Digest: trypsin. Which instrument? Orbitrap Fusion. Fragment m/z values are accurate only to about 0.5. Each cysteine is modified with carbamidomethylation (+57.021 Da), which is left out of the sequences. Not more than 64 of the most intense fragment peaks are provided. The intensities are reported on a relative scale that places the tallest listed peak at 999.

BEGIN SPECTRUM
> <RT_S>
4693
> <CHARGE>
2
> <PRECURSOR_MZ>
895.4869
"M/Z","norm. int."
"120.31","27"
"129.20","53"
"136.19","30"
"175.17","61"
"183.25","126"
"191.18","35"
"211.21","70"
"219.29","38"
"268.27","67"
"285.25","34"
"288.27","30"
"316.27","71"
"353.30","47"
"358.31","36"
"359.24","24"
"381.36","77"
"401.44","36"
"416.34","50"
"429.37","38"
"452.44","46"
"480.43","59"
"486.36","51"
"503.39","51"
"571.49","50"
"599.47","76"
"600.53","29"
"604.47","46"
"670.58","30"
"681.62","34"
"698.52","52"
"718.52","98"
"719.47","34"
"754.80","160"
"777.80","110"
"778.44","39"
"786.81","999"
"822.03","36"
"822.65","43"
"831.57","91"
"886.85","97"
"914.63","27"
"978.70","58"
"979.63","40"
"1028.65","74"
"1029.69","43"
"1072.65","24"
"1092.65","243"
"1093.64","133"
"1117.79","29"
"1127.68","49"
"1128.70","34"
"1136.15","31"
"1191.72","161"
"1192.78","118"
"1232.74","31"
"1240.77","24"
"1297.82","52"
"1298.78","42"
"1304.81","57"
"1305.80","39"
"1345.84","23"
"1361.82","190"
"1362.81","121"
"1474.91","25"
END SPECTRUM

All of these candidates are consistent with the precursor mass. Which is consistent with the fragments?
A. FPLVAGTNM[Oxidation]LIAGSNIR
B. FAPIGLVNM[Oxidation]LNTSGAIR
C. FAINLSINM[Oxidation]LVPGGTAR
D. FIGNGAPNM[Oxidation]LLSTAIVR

B = FAPIGLVNM[Oxidation]LNTSGAIR.

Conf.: 99%
Fragment annotation: 175.17 -> y1, 191.18 -> a2, 219.29 -> b2, 316.27 -> b3, 401.44 -> a4, 416.34 -> y4, 429.37 -> b4, 503.39 -> y5, 571.49 -> a6, 599.47 -> b6, 600.53 -> b6 M+1, 604.47 -> y6, 670.58 -> a7, 698.52 -> b7, 718.52 -> y7, 719.47 -> y7 M+1, 777.80 -> y15-H2O^2+, 786.81 -> y15^2+, 822.03 -> y16^2+, 831.57 -> y8, 886.85 -> p-H2O^2+, 978.70 -> y9, 979.63 -> y9 M+1, 1072.65 -> b10, 1092.65 -> y10, 1093.64 -> y10 M+1, 1191.72 -> y11, 1192.78 -> y11 M+1, 1304.81 -> y12, 1305.80 -> y12 M+1, 1361.82 -> y13, 1362.81 -> y13 M+1